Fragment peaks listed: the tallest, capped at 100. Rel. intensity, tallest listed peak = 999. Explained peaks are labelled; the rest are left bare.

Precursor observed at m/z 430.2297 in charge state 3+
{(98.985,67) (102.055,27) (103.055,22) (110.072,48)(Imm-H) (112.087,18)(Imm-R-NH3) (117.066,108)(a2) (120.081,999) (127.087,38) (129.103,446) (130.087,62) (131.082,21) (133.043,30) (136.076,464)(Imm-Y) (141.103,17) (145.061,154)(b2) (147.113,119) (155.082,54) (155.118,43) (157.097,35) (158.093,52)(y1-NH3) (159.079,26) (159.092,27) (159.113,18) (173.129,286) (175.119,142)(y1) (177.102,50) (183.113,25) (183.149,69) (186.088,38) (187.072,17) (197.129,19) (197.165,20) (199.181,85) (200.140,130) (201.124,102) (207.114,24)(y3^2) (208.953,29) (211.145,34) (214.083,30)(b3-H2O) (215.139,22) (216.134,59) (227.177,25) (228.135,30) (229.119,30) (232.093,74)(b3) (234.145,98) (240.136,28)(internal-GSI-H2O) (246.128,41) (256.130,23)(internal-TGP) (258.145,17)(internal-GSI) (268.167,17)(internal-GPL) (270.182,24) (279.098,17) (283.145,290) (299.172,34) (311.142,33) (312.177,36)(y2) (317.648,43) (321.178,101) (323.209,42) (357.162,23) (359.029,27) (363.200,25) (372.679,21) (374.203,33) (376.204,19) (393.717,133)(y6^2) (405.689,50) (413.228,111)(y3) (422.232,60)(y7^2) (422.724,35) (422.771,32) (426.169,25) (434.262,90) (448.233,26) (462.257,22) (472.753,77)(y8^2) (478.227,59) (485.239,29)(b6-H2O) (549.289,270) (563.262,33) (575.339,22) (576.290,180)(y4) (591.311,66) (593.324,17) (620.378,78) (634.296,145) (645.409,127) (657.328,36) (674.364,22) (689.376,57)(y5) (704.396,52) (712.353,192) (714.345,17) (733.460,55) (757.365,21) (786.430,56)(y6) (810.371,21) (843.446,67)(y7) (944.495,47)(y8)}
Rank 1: SGSITGPLYTHR
Match confidence: 99%
Elemental formula: C56H89N17O18; Error: +7.8 ppm; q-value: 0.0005; Taxon: Mus musculus; Specificity: one end was not made by the enzyme; Order not shown by the fragments: S1-G2

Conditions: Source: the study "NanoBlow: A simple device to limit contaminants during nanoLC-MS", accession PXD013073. The sample analysed here came from Mus musculus. Sample conditions: material: brain tryptic digest; dose: 100 ng peptide injected. Digest: trypsin. Instrument used: Q Exactive. Fragmentation used: HCD.